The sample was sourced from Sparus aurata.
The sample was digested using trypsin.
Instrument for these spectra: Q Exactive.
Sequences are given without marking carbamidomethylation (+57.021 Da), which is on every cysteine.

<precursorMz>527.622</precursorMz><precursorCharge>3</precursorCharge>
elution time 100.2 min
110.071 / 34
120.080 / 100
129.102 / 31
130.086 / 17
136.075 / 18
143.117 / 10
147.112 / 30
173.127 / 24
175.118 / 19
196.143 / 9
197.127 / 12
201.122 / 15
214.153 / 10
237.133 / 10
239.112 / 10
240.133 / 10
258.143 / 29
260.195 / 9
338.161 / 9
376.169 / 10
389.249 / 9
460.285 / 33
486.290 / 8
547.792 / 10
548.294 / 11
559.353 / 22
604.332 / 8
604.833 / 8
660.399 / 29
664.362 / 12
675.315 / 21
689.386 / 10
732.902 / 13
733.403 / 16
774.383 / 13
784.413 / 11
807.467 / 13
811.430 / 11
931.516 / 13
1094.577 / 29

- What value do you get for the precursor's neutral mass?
  1579.844 Da, found by subtracting 1.00728 from the m/z and multiplying the difference by 3.

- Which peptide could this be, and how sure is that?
  THHVAEVFTVATLR - 99%

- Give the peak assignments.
  175.118 y1
389.249 y3
460.285 y4
559.353 y5
660.399 y6
807.467 y7
239.112 b2
376.169 b3
675.315 b6
338.161 b6^2
774.383 b7
173.127 internal-TV-CO
201.122 internal-TV
237.133 internal-HV
110.071 imm H
120.080 imm F